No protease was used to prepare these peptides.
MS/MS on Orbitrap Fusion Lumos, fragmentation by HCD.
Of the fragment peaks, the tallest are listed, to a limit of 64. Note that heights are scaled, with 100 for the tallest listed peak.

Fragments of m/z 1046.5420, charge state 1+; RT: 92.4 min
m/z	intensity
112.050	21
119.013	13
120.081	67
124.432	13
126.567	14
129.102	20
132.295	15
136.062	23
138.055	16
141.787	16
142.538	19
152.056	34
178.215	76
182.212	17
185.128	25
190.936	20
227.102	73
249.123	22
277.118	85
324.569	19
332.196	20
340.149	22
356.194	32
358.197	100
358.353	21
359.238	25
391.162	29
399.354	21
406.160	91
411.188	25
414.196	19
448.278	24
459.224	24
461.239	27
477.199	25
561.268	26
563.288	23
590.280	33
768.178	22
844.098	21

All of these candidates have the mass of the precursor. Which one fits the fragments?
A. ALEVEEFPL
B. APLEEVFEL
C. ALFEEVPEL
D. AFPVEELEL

C

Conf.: 0.99
Ions assigned: 120.081 = imm F; 185.128 = b2; 332.196 = b3; 358.197 = y3; 406.160 = FEE internal; 461.239 = b4; 590.280 = b5